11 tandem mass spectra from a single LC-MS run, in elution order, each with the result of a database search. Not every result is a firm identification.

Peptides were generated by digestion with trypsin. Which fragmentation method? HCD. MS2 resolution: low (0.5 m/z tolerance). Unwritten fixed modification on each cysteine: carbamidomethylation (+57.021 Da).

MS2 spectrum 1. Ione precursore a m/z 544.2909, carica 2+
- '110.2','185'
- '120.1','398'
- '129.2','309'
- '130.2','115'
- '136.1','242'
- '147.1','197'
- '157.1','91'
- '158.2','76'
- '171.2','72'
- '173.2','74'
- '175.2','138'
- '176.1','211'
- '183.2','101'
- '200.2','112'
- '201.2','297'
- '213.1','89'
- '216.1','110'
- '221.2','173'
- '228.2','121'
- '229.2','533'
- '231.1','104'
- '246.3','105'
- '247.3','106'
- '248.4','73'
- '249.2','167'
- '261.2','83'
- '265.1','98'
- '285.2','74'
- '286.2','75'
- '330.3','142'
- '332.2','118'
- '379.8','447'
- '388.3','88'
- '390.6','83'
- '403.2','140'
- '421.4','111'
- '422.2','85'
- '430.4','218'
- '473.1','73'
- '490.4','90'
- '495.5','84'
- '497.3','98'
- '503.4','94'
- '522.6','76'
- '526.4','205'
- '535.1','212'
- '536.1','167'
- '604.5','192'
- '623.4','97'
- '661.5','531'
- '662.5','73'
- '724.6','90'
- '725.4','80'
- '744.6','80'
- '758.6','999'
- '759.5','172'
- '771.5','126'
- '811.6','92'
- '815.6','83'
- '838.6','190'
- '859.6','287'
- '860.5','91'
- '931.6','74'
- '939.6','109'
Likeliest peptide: VETPGGGTTLR
How sure: 0.99
Modifications: none; Calculated mass: 1086.5669 Da; Source protein: histidine kinase (DR_1829, Q9RTD6); Position in protein: 357-367
Labelled peaks:
758.6	y(8)
229.2	b(2)
661.5	y(7)
379.8	y(8) 2+
201.2	a(2)
859.6	y(9)
430.4	y(9) 2+
604.5	y(6)
759.5	y(8) iso1
330.3	b(3)
175.2	y(1)
860.5	y(9) iso1
490.4	y(4)
662.5	y(7) iso1

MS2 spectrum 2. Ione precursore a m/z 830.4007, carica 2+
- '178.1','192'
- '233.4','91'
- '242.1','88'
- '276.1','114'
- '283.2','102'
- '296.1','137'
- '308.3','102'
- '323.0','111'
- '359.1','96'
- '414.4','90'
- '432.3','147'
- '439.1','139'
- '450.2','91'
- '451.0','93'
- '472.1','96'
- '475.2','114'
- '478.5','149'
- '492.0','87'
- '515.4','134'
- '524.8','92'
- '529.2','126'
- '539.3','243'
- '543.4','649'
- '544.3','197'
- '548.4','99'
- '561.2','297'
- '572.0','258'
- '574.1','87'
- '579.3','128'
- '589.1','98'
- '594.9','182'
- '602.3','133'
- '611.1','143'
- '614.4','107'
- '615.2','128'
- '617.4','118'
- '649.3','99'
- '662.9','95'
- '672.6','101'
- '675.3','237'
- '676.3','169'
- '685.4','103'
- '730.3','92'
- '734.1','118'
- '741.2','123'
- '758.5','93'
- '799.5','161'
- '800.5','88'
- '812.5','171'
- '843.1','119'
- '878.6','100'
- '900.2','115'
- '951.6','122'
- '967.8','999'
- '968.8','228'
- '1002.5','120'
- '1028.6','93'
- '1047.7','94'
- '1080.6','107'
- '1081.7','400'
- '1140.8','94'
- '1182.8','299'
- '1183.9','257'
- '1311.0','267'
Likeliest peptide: AMM[Oxidation]GATNPANAAPGTIR
How sure: 0.70
Also possible: AM[Oxidation]MGATNPANAAPGTIR, 0.30
Localization is not certain.
Source protein: Nucleoside diphosphate kinase (ndk, Q9RRJ1); Position in protein: 86-102
Labelled peaks (top candidate):
967.8	y(10)
543.4	y(5)
1081.7	y(11)
1182.8	y(12)
1183.9	y(12) iso1
675.3	b(7)-H2O
968.8	y(10) iso1
544.3	y(5) iso1
799.5	y(8)
579.3	b(6)
614.4	y(6)
685.4	y(7)
1028.6	b(11)-H2O
450.2	a(5)
800.5	y(8) iso1

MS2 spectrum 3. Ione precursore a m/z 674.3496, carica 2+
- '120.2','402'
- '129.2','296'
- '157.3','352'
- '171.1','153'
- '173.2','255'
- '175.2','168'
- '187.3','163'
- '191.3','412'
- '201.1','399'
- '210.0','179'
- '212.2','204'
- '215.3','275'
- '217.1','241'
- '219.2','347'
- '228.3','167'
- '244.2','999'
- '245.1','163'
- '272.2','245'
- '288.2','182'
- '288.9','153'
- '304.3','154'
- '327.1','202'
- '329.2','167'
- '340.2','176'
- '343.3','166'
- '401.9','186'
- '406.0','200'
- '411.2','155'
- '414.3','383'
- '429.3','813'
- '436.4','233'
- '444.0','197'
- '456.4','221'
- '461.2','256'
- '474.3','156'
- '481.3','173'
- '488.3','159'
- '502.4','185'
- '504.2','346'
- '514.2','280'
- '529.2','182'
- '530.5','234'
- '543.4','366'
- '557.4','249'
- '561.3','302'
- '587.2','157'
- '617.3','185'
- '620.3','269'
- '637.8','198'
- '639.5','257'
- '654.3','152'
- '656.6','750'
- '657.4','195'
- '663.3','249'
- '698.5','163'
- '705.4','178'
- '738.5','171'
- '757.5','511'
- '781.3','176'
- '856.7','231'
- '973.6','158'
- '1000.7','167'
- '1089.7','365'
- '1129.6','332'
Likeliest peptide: FAEGSVTLNPGQK
How sure: 0.99
Modifications: none; Calculated mass: 1346.6830 Da; Source protein: Pyruvate kinase (DR_2635, Q9RR62); Position in protein: 81-93
Labelled peaks:
429.3	y(4)
656.6	y(6)
757.5	y(7)
191.3	a(2)
543.4	y(5)
219.2	b(2)
1129.6	y(11)
856.7	y(8)
1000.7	y(10)
474.3	b(5)-H2O

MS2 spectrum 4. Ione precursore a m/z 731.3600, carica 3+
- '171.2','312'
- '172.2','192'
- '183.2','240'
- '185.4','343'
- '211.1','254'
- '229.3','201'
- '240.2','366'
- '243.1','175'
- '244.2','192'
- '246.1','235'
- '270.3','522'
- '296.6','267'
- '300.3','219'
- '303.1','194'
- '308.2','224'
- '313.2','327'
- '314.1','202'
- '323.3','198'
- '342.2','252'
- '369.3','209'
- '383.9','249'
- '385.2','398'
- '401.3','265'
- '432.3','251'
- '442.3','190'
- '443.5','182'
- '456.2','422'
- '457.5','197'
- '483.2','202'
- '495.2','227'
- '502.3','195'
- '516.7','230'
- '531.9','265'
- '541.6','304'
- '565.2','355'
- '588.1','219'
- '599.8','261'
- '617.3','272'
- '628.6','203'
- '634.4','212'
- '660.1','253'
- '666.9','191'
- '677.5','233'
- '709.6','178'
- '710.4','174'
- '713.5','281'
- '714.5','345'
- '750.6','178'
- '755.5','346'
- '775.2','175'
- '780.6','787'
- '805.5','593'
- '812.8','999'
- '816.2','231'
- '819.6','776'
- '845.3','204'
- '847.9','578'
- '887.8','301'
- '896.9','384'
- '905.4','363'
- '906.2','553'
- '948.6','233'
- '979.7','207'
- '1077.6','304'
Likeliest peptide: LGVIDAPGDDYEKGQM[Oxidation]QLAR
How sure: 0.99
Modifications: oxidation on M16; Calculated mass: 2191.0579 Da; Source protein: DNA-directed RNA polymerase subunit beta (rpoB, Q9RVV9); Position in protein: 989-1008
Labelled peaks:
812.8	y(14) 2+
819.6	y(7)
847.9	y(15) 2+
270.3	b(3)
905.4	y(16) 2+
171.2	b(2)
342.2	y(3)-NH3
246.1	y(2)
634.4	y(5)

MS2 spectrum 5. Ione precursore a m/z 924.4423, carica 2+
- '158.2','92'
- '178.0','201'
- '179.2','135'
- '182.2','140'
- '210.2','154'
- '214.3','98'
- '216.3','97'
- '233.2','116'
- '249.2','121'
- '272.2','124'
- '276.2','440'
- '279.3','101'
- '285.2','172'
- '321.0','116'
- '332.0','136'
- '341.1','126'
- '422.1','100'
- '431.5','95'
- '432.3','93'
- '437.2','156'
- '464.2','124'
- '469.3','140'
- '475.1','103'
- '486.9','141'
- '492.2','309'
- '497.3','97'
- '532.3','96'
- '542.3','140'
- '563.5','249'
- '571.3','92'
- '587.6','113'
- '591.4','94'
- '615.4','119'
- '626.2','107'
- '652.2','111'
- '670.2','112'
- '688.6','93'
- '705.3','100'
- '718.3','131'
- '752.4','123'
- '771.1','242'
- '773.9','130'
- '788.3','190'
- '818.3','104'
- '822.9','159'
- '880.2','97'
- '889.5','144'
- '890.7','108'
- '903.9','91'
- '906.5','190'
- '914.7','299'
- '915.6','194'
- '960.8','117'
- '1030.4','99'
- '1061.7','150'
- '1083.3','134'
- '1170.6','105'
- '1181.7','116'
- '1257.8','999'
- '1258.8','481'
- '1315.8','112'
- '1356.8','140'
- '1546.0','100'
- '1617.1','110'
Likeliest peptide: VDYNVPVGDGVVQDDTR
How sure: 0.90
Modifications: none; Calculated mass: 1846.8697 Da; Source protein: Phosphoglycerate kinase (pgk, Q9RUP2); Position in protein: 40-56
Labelled peaks:
1257.8	y(12)
1258.8	y(12) iso1
276.2	y(2)
492.2	b(4)
563.5	a(5)
1061.7	y(10)
889.5	y(8)
1356.8	y(13)
464.2	a(4)
475.1	b(4)-NH3
591.4	b(5)
688.6	b(6)
158.2	y(1)-NH3

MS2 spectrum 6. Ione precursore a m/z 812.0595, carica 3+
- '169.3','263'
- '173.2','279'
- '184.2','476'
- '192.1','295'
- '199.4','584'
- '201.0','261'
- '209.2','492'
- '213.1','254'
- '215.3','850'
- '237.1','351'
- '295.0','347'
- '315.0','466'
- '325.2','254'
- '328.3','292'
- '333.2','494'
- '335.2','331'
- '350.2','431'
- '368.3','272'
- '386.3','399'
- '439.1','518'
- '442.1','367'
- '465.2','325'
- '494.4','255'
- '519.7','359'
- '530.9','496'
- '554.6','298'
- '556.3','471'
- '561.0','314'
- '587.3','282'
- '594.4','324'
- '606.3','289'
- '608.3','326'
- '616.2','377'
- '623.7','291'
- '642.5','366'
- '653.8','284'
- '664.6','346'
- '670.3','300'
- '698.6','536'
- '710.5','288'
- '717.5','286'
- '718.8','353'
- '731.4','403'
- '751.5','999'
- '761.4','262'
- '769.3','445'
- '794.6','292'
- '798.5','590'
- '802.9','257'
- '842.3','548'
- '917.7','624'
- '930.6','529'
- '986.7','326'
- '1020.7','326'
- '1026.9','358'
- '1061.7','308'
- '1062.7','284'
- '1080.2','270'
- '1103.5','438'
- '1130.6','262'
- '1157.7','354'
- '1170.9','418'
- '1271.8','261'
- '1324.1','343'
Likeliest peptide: HVNVEGDVHGFDVVAQPTEAEGK
How sure: 0.90
Modifications: none; Calculated mass: 2433.1561 Da; Source protein: Uncharacterized protein (DR_0404, Q9RXB1); Position in protein: 56-78
Labelled peaks:
751.5	b(7)
842.3	y(16) 2+
930.6	y(9)
333.2	y(3)
209.2	a(2)
731.4	y(7)
237.1	b(2)
653.8	b(12) 2+
587.3	b(11)-H2O 2+
494.4	b(9) 2+

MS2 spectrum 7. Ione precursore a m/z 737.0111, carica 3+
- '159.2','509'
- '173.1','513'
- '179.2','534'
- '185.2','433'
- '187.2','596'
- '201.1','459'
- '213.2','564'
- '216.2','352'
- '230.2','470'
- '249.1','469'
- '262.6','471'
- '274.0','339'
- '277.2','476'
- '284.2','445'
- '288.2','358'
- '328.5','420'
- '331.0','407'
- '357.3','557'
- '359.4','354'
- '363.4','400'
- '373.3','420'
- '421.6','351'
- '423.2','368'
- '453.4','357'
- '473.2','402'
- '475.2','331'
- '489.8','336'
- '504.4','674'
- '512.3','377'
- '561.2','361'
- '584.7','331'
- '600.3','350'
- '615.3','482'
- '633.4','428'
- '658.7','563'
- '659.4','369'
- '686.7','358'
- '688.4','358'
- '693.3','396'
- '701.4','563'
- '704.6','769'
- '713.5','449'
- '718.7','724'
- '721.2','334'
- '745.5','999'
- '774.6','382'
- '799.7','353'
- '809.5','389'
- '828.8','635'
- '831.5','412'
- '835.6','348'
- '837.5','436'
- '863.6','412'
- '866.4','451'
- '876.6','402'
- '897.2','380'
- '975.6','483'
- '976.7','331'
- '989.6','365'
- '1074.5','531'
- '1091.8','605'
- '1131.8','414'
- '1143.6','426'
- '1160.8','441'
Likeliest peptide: FEM[Oxidation]GDAAVLVSVNDGPNNTSR
How sure: 0.90
Modifications: oxidation on M3; Calculated mass: 2208.0117 Da; Source protein: YbjN domain-containing protein (DR_1245, Q9RUY5); Position in protein: 51-71
Labelled peaks:
745.5	y(7)
277.2	b(2)
249.1	a(2)
1160.8	y(11)
837.5	b(8)
363.4	y(3)
688.4	y(6)

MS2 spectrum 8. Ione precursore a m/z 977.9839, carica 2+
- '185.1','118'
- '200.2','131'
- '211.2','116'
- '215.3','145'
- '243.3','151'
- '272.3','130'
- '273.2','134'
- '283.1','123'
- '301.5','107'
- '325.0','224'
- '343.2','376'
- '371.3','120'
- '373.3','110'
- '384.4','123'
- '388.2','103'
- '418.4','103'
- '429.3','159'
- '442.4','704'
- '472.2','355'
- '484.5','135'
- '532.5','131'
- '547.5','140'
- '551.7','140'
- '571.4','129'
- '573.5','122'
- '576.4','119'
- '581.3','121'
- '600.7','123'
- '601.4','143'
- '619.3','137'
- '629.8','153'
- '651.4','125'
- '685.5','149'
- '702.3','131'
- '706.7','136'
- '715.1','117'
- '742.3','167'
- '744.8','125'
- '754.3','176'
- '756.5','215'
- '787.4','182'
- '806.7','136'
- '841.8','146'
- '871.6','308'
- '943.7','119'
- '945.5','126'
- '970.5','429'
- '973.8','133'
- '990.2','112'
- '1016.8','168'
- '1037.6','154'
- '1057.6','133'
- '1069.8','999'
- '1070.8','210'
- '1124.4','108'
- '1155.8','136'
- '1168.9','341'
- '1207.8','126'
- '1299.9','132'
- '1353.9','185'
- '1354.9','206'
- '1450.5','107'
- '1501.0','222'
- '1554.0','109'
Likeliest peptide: NDEQNWVVVDASGVPLGR
How sure: 0.90
Modifications: none; Calculated mass: 1953.9545 Da; Source protein: Large ribosomal subunit protein uL13 (rplM, Q9RXY1); Position in protein: 36-53
Labelled peaks:
1069.8	y(11)
442.4	y(4)
970.5	y(10)
1168.9	y(12)
871.6	y(9)
756.5	y(8)
1070.8	y(11) iso1
1354.9	y(13)
787.4	b(6)
685.5	y(7)
215.3	y(2)-NH3
601.4	b(5)

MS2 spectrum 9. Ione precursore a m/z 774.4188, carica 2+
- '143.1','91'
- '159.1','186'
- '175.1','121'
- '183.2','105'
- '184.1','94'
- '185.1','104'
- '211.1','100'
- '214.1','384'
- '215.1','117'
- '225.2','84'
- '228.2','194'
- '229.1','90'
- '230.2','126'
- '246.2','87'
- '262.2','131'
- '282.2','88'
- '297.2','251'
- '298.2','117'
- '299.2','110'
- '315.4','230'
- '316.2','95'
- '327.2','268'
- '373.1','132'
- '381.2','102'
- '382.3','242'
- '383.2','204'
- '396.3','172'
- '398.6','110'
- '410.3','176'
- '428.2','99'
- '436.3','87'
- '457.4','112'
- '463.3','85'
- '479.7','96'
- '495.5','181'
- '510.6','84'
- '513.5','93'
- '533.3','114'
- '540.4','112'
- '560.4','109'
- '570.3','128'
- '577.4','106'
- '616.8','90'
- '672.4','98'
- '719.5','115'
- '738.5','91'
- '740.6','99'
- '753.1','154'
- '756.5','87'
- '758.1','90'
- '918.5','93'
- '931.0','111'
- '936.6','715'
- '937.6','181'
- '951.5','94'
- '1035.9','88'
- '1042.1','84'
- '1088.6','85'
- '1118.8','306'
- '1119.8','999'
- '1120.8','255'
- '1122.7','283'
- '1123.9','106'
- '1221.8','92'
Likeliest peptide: VNIVSVPFDDLTTK
How sure: 0.90
Modifications: none; Calculated mass: 1546.8243 Da; Source protein: Maltose ABC transporter, periplasmic maltose-binding protein (DR_0561, Q9RWV4); Position in protein: 50-63
Labelled peaks:
936.6	y(8)
214.1	b(2)
1122.7	y(10)
327.2	b(3)
937.6	y(8) iso1
495.5	b(5)-H2O
230.2	y(2)-H2O
560.4	y(5)-NH3
577.4	y(5)
1123.9	y(10) iso1
513.5	b(5)
918.5	y(8)-H2O
1221.8	y(11)

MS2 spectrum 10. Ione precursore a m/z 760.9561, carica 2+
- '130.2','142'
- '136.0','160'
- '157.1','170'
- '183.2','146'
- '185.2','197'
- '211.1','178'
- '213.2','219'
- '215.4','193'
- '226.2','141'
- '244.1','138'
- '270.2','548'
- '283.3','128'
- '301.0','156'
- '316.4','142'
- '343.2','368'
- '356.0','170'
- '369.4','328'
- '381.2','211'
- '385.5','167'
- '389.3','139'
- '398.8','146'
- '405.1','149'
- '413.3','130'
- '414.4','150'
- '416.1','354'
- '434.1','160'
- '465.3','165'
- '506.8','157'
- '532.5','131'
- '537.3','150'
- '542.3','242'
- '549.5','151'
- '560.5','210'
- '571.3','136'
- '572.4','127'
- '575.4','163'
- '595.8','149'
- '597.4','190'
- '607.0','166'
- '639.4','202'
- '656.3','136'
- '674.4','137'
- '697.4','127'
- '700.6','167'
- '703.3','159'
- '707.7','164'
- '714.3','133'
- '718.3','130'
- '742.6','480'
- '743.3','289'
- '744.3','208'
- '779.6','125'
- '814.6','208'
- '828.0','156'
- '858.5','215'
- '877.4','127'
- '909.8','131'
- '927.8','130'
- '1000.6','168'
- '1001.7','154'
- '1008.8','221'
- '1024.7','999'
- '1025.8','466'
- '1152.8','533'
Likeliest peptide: GVLVQPLEVLGATPK
How sure: 0.99
Modifications: none; Calculated mass: 1519.8974 Da; Source protein: DNA topoisomerase (ATP-hydrolyzing) (DR_0906, Q9RVW5); Position in protein: 156-170
Labelled peaks:
1024.7	y(10)
270.2	b(3)
1152.8	y(11)
1025.8	y(10) iso1
343.2	y(7) 2+
369.4	b(4)
814.6	y(8)
157.1	b(2)
130.2	y(1)-NH3
226.2	y(2)-H2O
927.8	y(9)

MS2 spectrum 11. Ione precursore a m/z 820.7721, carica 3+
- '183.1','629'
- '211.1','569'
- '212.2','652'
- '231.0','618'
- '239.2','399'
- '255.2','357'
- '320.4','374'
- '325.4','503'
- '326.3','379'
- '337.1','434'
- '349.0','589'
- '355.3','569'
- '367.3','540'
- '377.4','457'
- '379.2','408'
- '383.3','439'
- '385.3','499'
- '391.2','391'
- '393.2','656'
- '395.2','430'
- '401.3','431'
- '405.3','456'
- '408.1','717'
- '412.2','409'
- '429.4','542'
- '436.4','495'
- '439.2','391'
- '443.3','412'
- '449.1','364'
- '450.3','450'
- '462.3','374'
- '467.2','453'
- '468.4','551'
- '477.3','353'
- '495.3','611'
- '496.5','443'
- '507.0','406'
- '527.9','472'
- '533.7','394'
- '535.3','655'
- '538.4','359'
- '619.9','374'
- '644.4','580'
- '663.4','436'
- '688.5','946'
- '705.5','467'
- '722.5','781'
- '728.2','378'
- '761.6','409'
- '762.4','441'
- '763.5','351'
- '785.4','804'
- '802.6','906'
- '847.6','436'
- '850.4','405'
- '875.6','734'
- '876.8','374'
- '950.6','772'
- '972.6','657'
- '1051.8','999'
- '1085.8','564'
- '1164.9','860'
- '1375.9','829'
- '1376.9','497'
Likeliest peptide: FGDITEVIPLPNLTEVQVNSFK
How sure: 0.99
Modifications: none; Calculated mass: 2459.2948 Da; Source protein: DNA-directed RNA polymerase subunit beta (rpoB, Q9RVV9); Position in protein: 13-34
Labelled peaks:
1051.8	y(9)
688.5	y(12) 2+
1375.9	y(12)
722.5	y(6)
950.6	y(8)
875.6	b(8)
972.6	b(9)
495.3	y(4)
1085.8	b(10)
1376.9	y(12) iso1
705.5	b(13) 2+
762.4	b(7)
663.4	b(6)
850.4	y(15) 2+
876.8	b(8) iso1